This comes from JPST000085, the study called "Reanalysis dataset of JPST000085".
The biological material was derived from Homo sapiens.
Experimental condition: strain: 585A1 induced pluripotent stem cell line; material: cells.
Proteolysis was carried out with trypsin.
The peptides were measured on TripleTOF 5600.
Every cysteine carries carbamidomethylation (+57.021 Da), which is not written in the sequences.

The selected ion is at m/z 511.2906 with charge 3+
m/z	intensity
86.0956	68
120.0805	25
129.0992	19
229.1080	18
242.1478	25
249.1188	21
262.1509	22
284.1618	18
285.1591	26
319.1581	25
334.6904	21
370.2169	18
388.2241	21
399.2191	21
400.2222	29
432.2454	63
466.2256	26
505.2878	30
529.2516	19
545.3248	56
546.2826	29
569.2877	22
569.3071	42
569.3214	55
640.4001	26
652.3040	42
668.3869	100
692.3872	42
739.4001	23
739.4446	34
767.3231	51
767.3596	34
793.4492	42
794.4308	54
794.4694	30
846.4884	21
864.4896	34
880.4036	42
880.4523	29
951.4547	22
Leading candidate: RQNIGVATFIGLDK
Chance of being right: 90%
Precursor mass error: -1.2 ppm
Share of listed intensity explained: 46%
Taxon: Homo sapiens
Observed mass: 1530.850 Da
Stretches of unproven order: R1-G5, G11-K14
Matched peaks:
432.2454,y4
545.3248,y5
692.3872,y6
793.4492,y7
864.4896,y8
569.3214,b5
285.1591,b5++
668.3869,b6
334.6904,b6++
370.2169,b7++
388.2241,y7-H2O++
846.4884,y8-H2O
505.2878,precursor-H2O+++
86.0956,imm L/I
120.0805,imm F